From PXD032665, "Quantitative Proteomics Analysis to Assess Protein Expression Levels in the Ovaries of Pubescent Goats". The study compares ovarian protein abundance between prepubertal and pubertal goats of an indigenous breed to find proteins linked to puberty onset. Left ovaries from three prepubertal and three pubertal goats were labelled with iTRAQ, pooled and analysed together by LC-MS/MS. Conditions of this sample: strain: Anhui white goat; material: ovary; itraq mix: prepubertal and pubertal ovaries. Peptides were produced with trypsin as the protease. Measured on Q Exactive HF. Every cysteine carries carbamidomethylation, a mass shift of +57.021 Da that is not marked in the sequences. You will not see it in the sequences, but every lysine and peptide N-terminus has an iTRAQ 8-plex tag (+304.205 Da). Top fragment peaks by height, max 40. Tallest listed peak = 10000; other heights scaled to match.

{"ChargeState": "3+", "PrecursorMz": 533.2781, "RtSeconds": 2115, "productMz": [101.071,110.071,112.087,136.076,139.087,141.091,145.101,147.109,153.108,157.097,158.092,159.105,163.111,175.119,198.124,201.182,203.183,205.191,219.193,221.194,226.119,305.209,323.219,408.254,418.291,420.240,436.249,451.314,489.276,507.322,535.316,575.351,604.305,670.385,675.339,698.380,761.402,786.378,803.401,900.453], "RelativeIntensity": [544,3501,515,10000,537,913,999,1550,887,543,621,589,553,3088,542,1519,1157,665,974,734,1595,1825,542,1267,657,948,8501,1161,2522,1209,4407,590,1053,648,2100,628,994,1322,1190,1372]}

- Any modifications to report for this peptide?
  Negative.

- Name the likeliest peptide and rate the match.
  MVYPQADSNLR
Certainty: 99%

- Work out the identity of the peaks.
  101.071: immonium Q
112.087: immonium R-NH3
136.076: immonium Y
158.092: y1-NH3+
175.119: y1+
198.124: int(PQ-CO)
226.119: int(PQ)
408.254: a1+
436.249: b1+
489.276: y4+
507.322: a2+
535.316: b2+
604.305: y5+
670.385: a3+
675.339: y6+
698.380: b3+
786.378: y7-NH3+
803.401: y7+
900.453: y8+

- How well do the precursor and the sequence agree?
  Taking 533.2818 as the calculated m/z, the error equals -7.0 ppm.